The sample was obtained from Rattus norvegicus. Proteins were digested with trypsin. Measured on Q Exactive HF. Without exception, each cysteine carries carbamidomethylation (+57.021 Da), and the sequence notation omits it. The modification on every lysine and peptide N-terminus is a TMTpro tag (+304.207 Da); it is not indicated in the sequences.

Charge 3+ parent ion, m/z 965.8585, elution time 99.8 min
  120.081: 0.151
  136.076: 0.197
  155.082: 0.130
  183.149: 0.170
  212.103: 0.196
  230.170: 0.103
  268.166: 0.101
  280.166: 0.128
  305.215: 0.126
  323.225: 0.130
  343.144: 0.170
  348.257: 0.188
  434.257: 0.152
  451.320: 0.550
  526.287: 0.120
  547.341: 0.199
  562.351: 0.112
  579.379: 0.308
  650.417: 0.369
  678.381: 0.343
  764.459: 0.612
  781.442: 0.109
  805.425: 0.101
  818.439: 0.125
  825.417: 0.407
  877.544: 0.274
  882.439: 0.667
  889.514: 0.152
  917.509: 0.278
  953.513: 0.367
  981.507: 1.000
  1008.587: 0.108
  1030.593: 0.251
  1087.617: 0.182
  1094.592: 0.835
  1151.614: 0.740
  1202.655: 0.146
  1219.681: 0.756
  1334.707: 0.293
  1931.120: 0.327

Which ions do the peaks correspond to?
451.320: y1, 579.379: y2, 650.417: y3, 764.459: y4, 877.544: y5, 1008.587: y6, 1219.681: y8, 1334.707: y9, 434.257: b1, 547.341: b2, 678.381: b3, 825.417: b4, 882.439: b5, 981.507: b6, 1094.592: b7, 1151.614: b8, 562.351: y2-NH3, 1202.655: y8-NH3, 818.439: b5-CH4SO, 917.509: b6-CH4SO, 1030.593: b7-CH4SO, 1087.617: b8-CH4SO, 953.513: a6, 155.082: GP internal, 212.103: PN internal, 268.166: LGP internal, 343.144: PNM internal, 526.287: PLSID internal, 305.215: cleaved tag

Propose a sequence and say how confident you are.
#1 ELMM(ox)GVLGPLSIDPNMLNAQK 98%

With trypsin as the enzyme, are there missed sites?
Zero.